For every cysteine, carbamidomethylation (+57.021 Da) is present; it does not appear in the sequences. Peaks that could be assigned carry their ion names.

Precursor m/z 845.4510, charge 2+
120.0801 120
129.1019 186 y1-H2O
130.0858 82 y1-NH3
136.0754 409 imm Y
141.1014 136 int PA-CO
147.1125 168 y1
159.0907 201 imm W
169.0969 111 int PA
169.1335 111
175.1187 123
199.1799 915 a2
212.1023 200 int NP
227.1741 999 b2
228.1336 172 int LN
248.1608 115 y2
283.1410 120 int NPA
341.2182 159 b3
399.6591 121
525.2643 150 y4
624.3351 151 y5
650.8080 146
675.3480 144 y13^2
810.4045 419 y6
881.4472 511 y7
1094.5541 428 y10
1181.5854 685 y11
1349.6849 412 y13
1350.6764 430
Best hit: LLNPASGGVAWVNYTK
Confidence: 99%
Modified residues: none
Formula: C78H120N20O22
Theoretical neutral mass: 1688.8886 Da
Matched intensity: 87%
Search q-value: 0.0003
Residues whose order the peaks leave open: P4-A5, G7-V9, N13-Y14

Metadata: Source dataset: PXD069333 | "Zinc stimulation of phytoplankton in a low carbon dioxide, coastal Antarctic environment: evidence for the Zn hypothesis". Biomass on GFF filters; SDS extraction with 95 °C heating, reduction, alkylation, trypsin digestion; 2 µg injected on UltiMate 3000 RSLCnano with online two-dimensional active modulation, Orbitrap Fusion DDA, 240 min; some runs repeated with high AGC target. Sample details: organism: marine phytoplankton community (marine metagenome); material: seawater particulate biomass on GFF filter; setting: coastal Antarctic surface ocean, shipboard incubation; treatment: iron + zinc. Protease used: trypsin. Source instrument: Orbitrap Fusion.